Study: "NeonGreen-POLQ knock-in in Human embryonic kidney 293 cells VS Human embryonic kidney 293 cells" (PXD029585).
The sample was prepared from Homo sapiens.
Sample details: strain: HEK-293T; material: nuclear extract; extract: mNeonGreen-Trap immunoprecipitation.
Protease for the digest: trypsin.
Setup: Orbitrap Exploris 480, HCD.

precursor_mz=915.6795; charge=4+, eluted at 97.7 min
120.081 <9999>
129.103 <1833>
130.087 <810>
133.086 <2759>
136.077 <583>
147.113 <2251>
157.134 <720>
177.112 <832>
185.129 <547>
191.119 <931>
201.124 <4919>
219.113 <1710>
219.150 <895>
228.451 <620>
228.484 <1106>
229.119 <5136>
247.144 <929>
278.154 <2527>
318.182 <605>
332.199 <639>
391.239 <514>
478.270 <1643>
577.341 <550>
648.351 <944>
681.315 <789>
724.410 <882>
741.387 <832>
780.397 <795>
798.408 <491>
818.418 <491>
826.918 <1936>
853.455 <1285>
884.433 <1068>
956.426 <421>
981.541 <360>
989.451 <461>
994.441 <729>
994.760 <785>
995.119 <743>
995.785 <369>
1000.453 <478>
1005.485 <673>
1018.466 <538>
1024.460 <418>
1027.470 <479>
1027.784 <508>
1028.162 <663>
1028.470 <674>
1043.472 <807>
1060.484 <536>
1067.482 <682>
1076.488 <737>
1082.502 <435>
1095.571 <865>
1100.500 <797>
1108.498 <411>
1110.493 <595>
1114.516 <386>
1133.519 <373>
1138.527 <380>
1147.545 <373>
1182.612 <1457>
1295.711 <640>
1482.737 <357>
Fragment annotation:
120.081,imm(F)
229.119,b2
201.124,a2
278.154,y2
147.113,y1
826.918,y15++
129.103,y1-H2O
219.113,FA internal
478.270,y4
1182.612,y10
853.455,y7
884.433,y16++
648.351,y11++
191.119,FA-CO internal
247.144,VF internal
219.150,VF-CO internal
724.410,y6
1095.571,y9
741.387,y13++
130.087,y1-NH3
780.397,b7
681.315,b6
157.134,AL-CO internal
1028.470,b28+++
1295.711,y11
332.199,FAL internal
318.182,VFA internal
577.341,y5
185.129,AL internal
391.239,y3
798.408,y14++
818.418,y15-NH3++
1114.516,y20-H2O++
981.541,y8
Candidates, best first:
#1 VELSDHVCDVVFALFDCDGNGELSNKEFVSIMK	99%
Calculated monoisotopic mass: 3658.6994 Da
Bond coverage: 18 of 32
Organism: Homo sapiens
Measured neutral mass: 3658.689 Da
Order not shown by the fragments: V1-E2, L3-H6, C8-C17, G21-E22